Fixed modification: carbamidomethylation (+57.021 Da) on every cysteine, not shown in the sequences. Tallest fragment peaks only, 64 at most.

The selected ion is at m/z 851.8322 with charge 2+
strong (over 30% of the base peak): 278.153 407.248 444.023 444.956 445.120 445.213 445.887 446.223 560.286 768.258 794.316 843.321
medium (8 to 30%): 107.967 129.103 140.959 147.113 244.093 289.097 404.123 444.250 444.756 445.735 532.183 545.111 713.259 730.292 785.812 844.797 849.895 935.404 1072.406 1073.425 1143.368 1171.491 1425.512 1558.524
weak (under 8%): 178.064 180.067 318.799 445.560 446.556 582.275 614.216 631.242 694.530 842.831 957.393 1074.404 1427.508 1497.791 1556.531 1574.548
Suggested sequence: DQCQVDSQCPGQMK with a sodium ion in place of a proton (+21.982 Da); the site is not settled (fairly high)
Precursor neutral mass: 1701.650 Da
Ion assignments: 129.103 = y1-H2O, 147.113 = y1, 244.093 = b2, 278.153 = y2, 289.097 = internal-QC, 404.123 = b3, 532.183 = b4, 560.286 = y5, 614.216 = b5-NH3, 631.242 = b5, 730.292 = y12++, 768.258 = b6, 785.812 = y13-NH3++, 794.316 = y13++, 842.831 = p-H2O++, 843.321 = p-NH3++, 935.404 = y8, 1072.406 = y9, 1143.368 = b9, 1171.491 = y10, 1425.512 = b12, 1556.531 = b13

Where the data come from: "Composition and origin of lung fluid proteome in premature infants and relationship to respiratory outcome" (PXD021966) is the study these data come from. The biological material was derived from Homo sapiens. Experimental condition: material: tracheal aspirate; clinical group: intubated premature infant with lung injury. Proteolysis was carried out with trypsin. MS/MS on Q Exactive, fragmentation by HCD.